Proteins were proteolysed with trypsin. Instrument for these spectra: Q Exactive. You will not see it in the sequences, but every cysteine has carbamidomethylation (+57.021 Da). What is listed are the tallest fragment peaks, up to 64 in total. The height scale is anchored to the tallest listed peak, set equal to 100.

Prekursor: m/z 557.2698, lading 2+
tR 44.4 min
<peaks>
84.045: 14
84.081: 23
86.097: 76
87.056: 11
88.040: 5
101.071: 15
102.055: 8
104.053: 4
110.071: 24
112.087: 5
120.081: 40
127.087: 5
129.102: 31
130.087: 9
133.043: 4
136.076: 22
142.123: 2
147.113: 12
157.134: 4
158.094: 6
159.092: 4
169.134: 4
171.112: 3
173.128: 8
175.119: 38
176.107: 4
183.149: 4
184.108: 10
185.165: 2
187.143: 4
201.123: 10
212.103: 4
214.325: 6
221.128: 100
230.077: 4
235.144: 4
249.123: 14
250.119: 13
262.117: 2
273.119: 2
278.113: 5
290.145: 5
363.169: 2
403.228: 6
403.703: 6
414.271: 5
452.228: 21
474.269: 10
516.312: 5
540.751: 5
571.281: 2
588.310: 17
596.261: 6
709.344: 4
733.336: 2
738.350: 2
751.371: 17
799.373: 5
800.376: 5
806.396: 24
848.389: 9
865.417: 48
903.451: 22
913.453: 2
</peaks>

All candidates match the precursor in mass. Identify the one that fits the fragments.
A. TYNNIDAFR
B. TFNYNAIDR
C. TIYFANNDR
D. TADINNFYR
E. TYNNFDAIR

The answer is TFNYNAIDR, option B.

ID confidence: almost certain
Matched peaks:
a(2): 221.13
immonium L/I: 86.10
y(7): 865.42
immonium F: 120.08
y(1): 175.12
immonium Y: 136.08
y(5): 588.31
y(6): 751.37
b(2): 249.12
int. NY-CO: 250.12
immonium N: 87.06
y(4): 474.27
y(7)-NH3: 848.39
y(1)-NH3: 158.09
y(3): 403.23
y(2): 290.15
int. NY: 278.11
immonium R-NH3: 112.09
immonium D: 88.04
y(5)-NH3: 571.28
int. FN: 262.12
b(3): 363.17
y(2)-NH3: 273.12